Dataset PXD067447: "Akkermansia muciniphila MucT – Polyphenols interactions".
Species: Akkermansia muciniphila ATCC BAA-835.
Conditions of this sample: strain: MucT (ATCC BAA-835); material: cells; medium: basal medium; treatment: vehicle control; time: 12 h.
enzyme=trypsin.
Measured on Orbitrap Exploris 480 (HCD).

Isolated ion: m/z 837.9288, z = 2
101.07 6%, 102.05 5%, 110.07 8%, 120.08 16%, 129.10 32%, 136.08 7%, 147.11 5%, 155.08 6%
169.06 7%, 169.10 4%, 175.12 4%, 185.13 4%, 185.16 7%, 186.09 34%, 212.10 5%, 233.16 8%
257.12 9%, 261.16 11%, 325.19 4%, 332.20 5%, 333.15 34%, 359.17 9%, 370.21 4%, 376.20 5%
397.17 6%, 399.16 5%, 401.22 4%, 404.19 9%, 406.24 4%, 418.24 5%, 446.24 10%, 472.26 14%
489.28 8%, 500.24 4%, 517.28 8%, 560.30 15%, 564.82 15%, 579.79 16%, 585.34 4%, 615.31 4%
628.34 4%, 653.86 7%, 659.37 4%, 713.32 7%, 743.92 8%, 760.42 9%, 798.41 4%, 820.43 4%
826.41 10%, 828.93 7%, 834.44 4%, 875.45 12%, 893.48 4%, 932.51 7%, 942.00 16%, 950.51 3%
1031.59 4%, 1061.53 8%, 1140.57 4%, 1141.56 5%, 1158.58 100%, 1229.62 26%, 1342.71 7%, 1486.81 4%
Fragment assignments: 147.11 is y(1)+ +K | 560.30 is y(5)+ | 659.37 is y(6)+ +V | 760.42 is y(7)+ +T | 875.45 is y(8)+ +D | 1061.53 is y(9)+ +W | 1158.58 is y(10)+ +P | 579.79 is y(10)++ | 615.31 is y(11)++ +A | 1342.71 is y(12)+ +L | 186.09 is b(2)+ +GQ | 333.15 is b(3)+ +F | 446.24 is b(4)+ +L | 517.28 is b(5)+ +A | 129.10 is y(1)-H2O+ | 1140.57 is y(10)-H2O+ | 1141.56 is y(10)-NH3+ | 169.06 is b(2)-NH3+ | 418.24 is a(4)+ | 489.28 is a(5)+ | 169.10 is int(AP) | 185.13 is int(LA) | 233.16 is int(FL-CO) | 261.16 is int(FL) | 332.20 is int(FLA) | 399.16 is int(PWD) | 101.07 is Q immonium | 102.05 is E immonium | 120.08 is F immonium
Possible sequences:
- GQFLAPWDTVNIGEK, 99%
Theoretical neutral mass: 1673.8413 Da
Bond coverage: 10 of 14
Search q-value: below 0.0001
Protein: 3-deoxy-8-phosphooctulonate synthase (Amuc_0676, B2UPX8)
Residues: 136-150
Taxon: Akkermansia muciniphila
Order not shown by the fragments: G1-Q2, N11-E14